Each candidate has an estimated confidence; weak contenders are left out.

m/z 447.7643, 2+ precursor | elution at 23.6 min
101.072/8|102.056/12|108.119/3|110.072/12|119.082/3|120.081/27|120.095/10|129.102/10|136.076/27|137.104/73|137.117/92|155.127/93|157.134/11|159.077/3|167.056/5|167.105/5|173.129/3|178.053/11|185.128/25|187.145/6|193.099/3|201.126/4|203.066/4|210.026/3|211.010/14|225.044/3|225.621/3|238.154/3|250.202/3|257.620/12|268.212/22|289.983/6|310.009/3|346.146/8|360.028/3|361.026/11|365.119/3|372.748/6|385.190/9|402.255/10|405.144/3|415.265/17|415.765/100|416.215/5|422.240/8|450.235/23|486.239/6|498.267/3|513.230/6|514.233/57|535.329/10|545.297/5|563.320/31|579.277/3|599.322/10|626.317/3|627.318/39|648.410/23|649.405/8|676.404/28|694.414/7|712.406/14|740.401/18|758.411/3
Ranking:
* R(+10)AM(ox)ELLK(+8)	moderate
* R(+10)AM(ox)EILK(+8)	very weak
The I/L forms fit the peaks equally well.
Assigned peaks, taking the likeliest candidate:
immonium E: 102.06
y1-H2O: 137.12
y1: 155.13
b2: 238.15
y2-H2O: 250.20
b4++: 257.62
y2: 268.21
b3: 385.19
precursor-CH4SO++: 415.77
b4-CH4SO: 450.24
a4: 486.24
b4: 514.23
b5-CH4SO: 563.32
a5: 599.32
b5: 627.32
b6-CH4SO: 676.40
a6: 712.41
b6: 740.40

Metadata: Experimental condition: organism: Homo sapiens; hepatitis C virus; strain: Huh7.5; material: cell lysate streptavidin pull-down; extract: biotinylated proteins, streptavidin enrichment, in-gel trypsin digest. Enzyme used for proteolysis: trypsin. Spectra from Q Exactive, fragmentation method HCD.